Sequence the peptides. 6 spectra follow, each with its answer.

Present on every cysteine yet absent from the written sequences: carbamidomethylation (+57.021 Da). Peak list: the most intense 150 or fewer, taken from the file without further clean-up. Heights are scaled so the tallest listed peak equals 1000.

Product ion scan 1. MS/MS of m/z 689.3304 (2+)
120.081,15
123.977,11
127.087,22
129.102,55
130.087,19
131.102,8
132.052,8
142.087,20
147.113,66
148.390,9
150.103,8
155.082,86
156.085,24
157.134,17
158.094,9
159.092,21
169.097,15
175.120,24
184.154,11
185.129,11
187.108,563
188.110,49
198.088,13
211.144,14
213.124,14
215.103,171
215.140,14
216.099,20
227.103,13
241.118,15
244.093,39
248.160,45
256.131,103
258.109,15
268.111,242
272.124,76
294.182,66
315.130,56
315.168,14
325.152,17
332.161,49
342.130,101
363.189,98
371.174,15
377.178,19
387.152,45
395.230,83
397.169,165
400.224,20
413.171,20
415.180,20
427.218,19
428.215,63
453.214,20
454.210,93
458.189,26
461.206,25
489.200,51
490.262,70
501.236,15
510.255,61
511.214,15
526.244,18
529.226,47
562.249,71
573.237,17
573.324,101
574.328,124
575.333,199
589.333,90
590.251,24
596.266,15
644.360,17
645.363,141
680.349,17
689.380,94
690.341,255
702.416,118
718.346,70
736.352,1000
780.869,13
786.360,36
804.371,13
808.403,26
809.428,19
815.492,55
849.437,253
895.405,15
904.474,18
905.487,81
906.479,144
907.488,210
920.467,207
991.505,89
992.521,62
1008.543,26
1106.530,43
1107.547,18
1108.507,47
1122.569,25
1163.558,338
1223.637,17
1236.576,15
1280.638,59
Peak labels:
120.081 → immonium F
129.102 → y1-H2O
130.087 → y1-NH3
147.113 → y1
157.134 → AL-CO internal
185.129 → AL internal
187.108 → a2
188.110 → a2 isotope
211.144 → LP internal
215.103 → b2
227.103 → PE internal
244.093 → GDA internal
248.160 → y2
258.109 → DAA internal
272.124 → b3
315.130 → GDAA internal
342.130 → PED internal
387.152 → b4
395.230 → y3
458.189 → b5
489.200 → PEDF internal
510.255 → y4
511.214 → b6-H2O
529.226 → b6
718.346 → y6-H2O
736.352 → y6
849.437 → y7
920.467 → y8
991.505 → y9
1106.530 → y10
1163.558 → y11
Match: DVGDAALPEDFTK
Match confidence: 99%
Elemental formula: C60H92N14O23 | Error: +0.2 ppm

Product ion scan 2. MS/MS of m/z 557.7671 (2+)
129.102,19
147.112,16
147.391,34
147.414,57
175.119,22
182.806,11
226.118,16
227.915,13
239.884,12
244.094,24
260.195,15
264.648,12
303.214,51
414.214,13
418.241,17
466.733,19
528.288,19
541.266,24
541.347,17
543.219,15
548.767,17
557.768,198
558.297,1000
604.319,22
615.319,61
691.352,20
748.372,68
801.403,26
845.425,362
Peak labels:
129.102 → y1-H2O
147.112 → y1
303.214 → y2
414.214 → y7-H2O^2
418.241 → y3
466.733 → y8^2
543.219 → PGSWD internal
548.767 → prec-H2O^2
557.768 → prec^2
604.319 → y4
691.352 → y5
748.372 → y6
845.425 → y7
Match: [-17.0265]-QASPGSWDRK
Match confidence: 99%
Elemental formula: C48H71N15O16 | Error: -0.6 ppm

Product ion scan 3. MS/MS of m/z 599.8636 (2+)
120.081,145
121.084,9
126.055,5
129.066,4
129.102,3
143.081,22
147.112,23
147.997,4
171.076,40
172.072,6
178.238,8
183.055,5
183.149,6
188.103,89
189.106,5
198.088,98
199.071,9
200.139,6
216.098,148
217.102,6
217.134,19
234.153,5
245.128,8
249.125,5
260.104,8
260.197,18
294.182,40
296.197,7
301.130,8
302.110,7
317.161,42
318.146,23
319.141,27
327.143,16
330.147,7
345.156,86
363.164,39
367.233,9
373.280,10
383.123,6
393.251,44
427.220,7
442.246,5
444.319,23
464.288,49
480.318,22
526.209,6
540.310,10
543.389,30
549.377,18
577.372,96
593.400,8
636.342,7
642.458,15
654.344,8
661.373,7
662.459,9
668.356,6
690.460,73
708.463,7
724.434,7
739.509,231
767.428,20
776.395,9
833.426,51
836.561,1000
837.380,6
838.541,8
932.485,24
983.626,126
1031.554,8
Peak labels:
120.081 → immonium F
121.084 → immonium F isotope
129.102 → y1-H2O
147.112 → y1
188.103 → a2
189.106 → a2 isotope
198.088 → b2-H2O
199.071 → b2-NH3
216.098 → b2
217.102 → b2 isotope
217.134 → FP-CO internal
245.128 → FP internal
249.125 → TF internal
260.197 → y2
294.182 → PPV internal
296.197 → PVV internal
345.156 → b3-H2O
363.164 → b3
367.233 → PVVA internal
373.280 → y3
393.251 → PPVV internal
444.319 → y4
464.288 → PPVVA internal
480.318 → PVVAL internal
543.389 → y5
577.372 → PPVVAL internal
593.400 → PVVALL internal
642.458 → y6
739.509 → y7
836.561 → y8
983.626 → y9
Match: NTFPPVVALLK
Match confidence: 99%
Elemental formula: C58H95N13O14 | Error: +0.4 ppm

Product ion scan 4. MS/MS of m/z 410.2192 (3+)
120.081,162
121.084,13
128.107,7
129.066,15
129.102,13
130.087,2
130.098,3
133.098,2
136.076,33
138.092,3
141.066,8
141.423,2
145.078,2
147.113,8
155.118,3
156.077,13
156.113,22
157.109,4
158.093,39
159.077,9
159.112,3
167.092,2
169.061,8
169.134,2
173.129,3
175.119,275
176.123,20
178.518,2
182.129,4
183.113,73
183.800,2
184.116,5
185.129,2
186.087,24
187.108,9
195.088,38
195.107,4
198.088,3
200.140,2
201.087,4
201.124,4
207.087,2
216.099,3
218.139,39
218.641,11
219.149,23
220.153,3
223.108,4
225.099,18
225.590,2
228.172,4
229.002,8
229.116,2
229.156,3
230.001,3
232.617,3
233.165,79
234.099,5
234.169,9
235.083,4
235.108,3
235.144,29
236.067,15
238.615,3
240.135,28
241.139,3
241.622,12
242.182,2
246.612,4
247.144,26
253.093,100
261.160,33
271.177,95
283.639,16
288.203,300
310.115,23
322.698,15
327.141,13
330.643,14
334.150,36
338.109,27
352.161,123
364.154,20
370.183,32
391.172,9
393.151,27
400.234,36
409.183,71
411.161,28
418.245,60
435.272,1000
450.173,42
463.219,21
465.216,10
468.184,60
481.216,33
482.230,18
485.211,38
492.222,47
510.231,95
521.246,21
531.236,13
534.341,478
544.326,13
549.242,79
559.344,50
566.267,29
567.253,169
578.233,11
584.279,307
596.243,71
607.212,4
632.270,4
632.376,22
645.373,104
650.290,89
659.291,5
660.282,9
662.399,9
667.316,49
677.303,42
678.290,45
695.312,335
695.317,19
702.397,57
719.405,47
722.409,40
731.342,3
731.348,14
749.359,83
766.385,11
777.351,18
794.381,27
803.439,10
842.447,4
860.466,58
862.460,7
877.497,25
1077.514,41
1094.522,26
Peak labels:
120.081 → immonium F
121.084 → immonium F isotope
141.066 → GT-H2O internal
157.109 → y1-H2O
158.093 → y1-NH3
159.077 → GT internal
167.092 → HG-CO internal
175.119 → y1
176.123 → y1 isotope
186.087 → GQ internal
187.108 → a2
195.088 → HG internal
198.088 → GTG-H2O internal
216.099 → GTG internal
218.139 → y3^2
218.641 → y3^2 isotope
219.149 → VF-CO internal
220.153 → VF-CO internal isotope
225.099 → DH-CO internal
233.165 → FL-CO internal
234.169 → FL-CO internal isotope
246.612 → b5-H2O^2
247.144 → VF internal
253.093 → DH internal
261.160 → FL internal
271.177 → y2-NH3
288.203 → y2
310.115 → DHG internal
334.150 → b3-H2O
352.161 → b3
391.172 → b4-H2O
411.161 → DHGT internal
418.245 → y3-NH3
435.272 → y3
492.222 → b5-H2O
510.231 → b5
534.341 → y4
549.242 → b6-H2O
567.253 → b6
645.373 → y5-NH3
662.399 → y5
667.316 → a7
677.303 → b7-H2O
678.290 → b7-NH3
695.312 → b7
702.397 → y6-NH3
766.385 → a8
777.351 → b8-NH3
794.381 → b8
803.439 → y7-NH3
860.466 → y8-NH3
877.497 → y8
Match: VDHGTGQVFLR
Match confidence: 99%
Elemental formula: C54H85N17O16 | Error: -0.2 ppm

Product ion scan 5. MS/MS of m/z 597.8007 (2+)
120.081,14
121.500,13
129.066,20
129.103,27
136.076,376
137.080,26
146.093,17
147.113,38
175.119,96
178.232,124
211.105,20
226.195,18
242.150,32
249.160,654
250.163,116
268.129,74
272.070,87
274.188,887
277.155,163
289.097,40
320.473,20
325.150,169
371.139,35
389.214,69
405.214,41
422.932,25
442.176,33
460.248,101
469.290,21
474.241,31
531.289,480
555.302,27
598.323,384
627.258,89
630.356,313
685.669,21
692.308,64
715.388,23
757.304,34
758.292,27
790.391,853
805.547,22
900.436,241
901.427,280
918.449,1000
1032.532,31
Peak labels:
136.076 → immonium Y
137.080 → immonium Y isotope
175.119 → y1
242.150 → IQ internal
249.160 → a2
250.163 → a2 isotope
274.188 → y2
277.155 → b2
289.097 → QC internal
389.214 → y3
405.214 → b3
460.248 → y4
531.289 → y5
630.356 → y6
790.391 → y7
900.436 → y8-H2O
901.427 → y8-NH3
918.449 → y8
Match: YIQCVAADVR
Match confidence: 99%
Elemental formula: C51H83N15O16S | Error: +0.5 ppm

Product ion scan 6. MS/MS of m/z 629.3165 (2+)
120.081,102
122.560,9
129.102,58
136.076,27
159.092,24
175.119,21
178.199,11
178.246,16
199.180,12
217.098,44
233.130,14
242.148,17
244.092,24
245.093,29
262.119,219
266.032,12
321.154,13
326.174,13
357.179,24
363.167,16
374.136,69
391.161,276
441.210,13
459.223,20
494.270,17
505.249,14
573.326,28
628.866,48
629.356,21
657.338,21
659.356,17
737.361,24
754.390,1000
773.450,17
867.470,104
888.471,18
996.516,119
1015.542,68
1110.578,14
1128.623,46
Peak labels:
120.081 → immonium F
136.076 → immonium Y
175.119 → y1
244.092 → NE internal
245.093 → b2-NH3
262.119 → b2
321.154 → y2-NH3
357.179 → NEI internal
363.167 → a3
374.136 → b3-NH3
391.161 → b3
494.270 → y4
657.338 → y5
737.361 → y6-NH3
754.390 → y6
867.470 → y7
996.516 → y8
Match: FNEIPYGVYR
Match confidence: 99%
Elemental formula: C60H84N14O16 | Error: -0.4 ppm

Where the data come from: The study's record names Spodoptera frugiperda and Trichoplusia ni. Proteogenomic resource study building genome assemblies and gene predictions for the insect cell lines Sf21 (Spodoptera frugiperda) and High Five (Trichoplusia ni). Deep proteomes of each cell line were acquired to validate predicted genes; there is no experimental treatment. Enzymatic digestion was performed using trypsin. Fragment peaks have been charge-reduced to 1+ wherever their charge could be determined.